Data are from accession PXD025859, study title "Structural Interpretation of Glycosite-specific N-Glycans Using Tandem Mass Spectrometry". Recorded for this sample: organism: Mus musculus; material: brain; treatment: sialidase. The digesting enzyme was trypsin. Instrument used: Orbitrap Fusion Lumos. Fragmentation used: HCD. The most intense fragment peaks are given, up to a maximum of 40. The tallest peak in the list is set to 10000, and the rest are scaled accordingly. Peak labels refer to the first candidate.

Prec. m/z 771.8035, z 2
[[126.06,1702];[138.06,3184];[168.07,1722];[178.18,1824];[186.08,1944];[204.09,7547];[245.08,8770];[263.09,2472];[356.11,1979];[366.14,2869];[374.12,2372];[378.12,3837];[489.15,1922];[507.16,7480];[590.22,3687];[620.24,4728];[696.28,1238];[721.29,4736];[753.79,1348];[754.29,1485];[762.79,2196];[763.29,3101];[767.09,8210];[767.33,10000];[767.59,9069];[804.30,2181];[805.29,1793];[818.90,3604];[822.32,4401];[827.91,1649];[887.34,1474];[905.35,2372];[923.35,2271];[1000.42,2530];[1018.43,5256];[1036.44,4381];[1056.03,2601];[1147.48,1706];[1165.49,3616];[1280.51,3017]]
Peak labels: 245.08 (y2-H2O); 263.09 (y2); 356.11 (int(EDE-H2O)); 374.12 (int(EDE)); 378.12 (y3); 489.15 (y4-H2O); 507.16 (y4); 620.24 (y5); 721.29 (y6); 762.79 (parent-H2O 2+); 763.29 (parent-NH3 2+); 804.30 (b8-H2O); 805.29 (b8-NH3); 822.32 (b8); 905.35 (b9-H2O); 923.35 (b9); 1018.43 (b10-H2O); 1036.44 (b10); 1147.48 (b11-H2O); 1165.49 (b11); 1280.51 (b12)
Putative peptide: ESSDSTNTTIEDED
Assignment confidence: 90%
Competing matches: none close
Modifications: none
Error: +4.6 ppm
Explained intensity: 52%
Order not shown by the fragments: E1-T8, E13-D14